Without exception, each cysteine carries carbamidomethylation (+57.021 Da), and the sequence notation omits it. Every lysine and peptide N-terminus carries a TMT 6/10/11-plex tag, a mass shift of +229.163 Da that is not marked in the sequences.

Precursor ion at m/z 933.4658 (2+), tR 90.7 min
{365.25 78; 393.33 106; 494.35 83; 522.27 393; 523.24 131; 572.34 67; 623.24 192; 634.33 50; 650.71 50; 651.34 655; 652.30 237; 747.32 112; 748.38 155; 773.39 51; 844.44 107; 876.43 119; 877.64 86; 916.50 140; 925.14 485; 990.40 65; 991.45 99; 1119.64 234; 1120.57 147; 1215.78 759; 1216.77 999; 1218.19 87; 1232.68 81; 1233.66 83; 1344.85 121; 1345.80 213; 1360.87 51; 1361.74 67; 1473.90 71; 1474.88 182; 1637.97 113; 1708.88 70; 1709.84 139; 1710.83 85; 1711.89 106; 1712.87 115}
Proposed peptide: YEEPGANEIQSFPR
Assignment confidence: 0.99
Molecular formula: C80[13C]4H125N20[15N]O27 | Calculated monoisotopic mass: 1864.9158 Da | Precursor error: +0.7 ppm | Matched intensity: 53% | Cleavages seen: 7 of 13 | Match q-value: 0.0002 | Protein match: Krr family protein (PAPYR_2613, A0ABQ8UUD5) | Order taken from the database: G5-E8, S11-R14
Assigned peaks:
m/z 365.25: a(1)
m/z 393.33: b(1)
m/z 494.35: a(2)
m/z 522.27: b(2)
m/z 523.24: b(2) M+1
m/z 623.24: a(3)
m/z 634.33: y(5)
m/z 651.34: b(3)
m/z 652.30: b(3) M+1
m/z 747.32: y(6)
m/z 748.38: b(4)
m/z 876.43: b(6) or y(7)
m/z 1119.64: b(8)
m/z 1120.57: b(8) M+1
m/z 1215.78: y(11)
m/z 1232.68: b(9)
m/z 1344.85: y(12)
m/z 1360.87: b(10)
m/z 1473.90: y(13)

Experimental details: The sample derives from Paratrimastix pyriformis. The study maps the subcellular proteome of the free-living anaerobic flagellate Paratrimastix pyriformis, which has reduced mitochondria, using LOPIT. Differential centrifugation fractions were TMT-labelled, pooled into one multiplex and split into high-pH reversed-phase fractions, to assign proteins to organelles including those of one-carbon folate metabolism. Sample conditions: material: cells; tmt channels: differential centrifugation subcellular fractions (LOPIT). Cleaved with trypsin. Note that the data were acquired on Orbitrap Fusion with CID fragmentation. Low-resolution MS/MS; allow 0.5 m/z on fragment masses.